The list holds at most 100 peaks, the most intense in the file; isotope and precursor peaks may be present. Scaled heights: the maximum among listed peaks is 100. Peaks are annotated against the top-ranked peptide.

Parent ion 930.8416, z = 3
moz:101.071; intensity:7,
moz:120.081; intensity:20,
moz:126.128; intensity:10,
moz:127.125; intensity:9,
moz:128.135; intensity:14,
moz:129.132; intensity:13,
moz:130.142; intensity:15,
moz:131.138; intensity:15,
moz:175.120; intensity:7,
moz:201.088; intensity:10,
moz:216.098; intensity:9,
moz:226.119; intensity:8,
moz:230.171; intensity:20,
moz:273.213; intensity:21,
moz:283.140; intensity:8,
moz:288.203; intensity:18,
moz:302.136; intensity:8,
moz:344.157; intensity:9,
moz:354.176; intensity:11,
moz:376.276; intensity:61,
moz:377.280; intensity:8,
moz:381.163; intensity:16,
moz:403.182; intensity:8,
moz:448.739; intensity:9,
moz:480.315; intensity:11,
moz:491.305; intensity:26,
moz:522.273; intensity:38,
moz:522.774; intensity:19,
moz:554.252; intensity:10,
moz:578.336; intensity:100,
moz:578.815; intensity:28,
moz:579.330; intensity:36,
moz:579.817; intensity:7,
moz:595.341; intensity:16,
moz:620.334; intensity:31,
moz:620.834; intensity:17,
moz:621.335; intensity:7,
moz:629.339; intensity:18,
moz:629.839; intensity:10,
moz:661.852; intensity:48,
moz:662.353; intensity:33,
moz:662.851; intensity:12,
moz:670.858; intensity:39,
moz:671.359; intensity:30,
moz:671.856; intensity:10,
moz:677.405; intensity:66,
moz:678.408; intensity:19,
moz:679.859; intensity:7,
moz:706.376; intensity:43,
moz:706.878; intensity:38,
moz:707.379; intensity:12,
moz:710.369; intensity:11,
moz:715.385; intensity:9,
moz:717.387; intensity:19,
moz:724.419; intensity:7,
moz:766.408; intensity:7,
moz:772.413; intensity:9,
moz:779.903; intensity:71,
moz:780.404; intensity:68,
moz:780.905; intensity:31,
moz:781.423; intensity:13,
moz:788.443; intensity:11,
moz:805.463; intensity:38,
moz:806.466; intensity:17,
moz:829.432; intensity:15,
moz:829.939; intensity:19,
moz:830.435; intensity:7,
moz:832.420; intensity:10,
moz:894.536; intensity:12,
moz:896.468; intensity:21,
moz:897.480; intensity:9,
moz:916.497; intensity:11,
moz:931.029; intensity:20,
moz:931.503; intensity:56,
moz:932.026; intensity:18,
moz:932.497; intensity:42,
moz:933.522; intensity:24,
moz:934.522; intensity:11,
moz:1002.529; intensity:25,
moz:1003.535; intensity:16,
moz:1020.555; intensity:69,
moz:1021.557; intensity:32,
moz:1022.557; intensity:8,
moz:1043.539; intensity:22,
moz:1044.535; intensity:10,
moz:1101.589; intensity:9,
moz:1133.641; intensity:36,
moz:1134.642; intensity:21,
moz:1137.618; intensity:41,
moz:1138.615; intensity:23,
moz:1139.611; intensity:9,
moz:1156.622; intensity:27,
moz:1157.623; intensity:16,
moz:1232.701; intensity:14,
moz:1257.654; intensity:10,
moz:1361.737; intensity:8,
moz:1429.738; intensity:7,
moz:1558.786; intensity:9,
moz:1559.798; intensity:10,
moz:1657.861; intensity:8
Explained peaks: 101.07 (imm Q) | 120.08 (imm F) | 126.13 (reporter) | 127.13 (reporter) | 128.14 (reporter) | 129.13 (reporter) | 130.14 (reporter) | 131.14 (reporter) | 201.09 (int(AE)) | 216.10 (int(SQ)) | 230.17 (tag ion) | 302.14 (int(DSV)) | 344.16 (int(SQQ)) | 376.28 (y1) | 377.28 (y1 M+1) | 403.18 (int(TTAE)) | 448.74 (b6++) | 480.32 (b2) | 491.31 (y2) | 522.27 (b7++) | 522.77 (b7++ M+1) | 578.34 (y3) | 578.82 (b8++) | 595.34 (b3) | 620.33 (b9-H2O++) | 620.83 (b9-H2O++ M+1) | 621.34 (b9-H2O++ M+2) | 629.34 (b9++) | 629.84 (b9++ M+1) | 670.86 (b10-H2O++) | 671.36 (b10-H2O++ M+1) | 671.86 (b10-H2O++ M+2) | 677.41 (y4) | 678.41 (y4 M+1) | 679.86 (b10++) | 706.38 (b11-H2O++) | 706.88 (b11-H2O++ M+1) | 707.38 (b11-H2O++ M+2) | 710.37 (b4) | 715.39 (b11++) | 779.90 (b12++) | 780.40 (b12++ M+1) | 780.91 (b12++ M+2) | 788.44 (y5-NH3) | 805.46 (y5) | 806.47 (y5 M+1) | 829.43 (b13++) | 829.94 (b13++ M+1) | 830.44 (b13++ M+2) | 896.47 (b6) | 916.50 (y6-NH3) | 933.52 (y6) | 934.52 (y6 M+1) | 1020.56 (y7) | 1021.56 (y7 M+1) | 1022.56 (y7 M+2) | 1043.54 (b7) | 1044.54 (b7 M+1) | 1133.64 (y8) | 1134.64 (y8 M+1) | 1156.62 (b8) | 1157.62 (b8 M+1) | 1232.70 (y9) | 1558.79 (b12) | 1559.80 (b12 M+1) | 1657.86 (b13)
Likeliest peptide: [TMT6plex]-HIN[Deamidated]DSVFLTTAEVISQQVSDK[TMT6plex] (confidence 99%)
Modified residues: a TMT 6/10/11-plex tag on the N-terminus, deamidation on N3 and a TMT 6/10/11-plex tag on K21
Theoretical neutral mass: 2789.4853 Da
Bond coverage: 18 of 20

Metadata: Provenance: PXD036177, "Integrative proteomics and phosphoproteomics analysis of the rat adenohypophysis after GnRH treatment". Species sampled: Rattus norvegicus. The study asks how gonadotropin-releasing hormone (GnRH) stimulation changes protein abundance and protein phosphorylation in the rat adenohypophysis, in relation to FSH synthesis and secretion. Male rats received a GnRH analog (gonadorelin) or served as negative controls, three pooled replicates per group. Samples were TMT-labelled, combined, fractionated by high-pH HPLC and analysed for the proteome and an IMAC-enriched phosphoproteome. The sample: material: adenohypophysis; multiplexed conditions: negative control and GnRH (gonadorelin) treated. Digest: trypsin. Mass spectrometer Q Exactive HF, fragmentation HCD.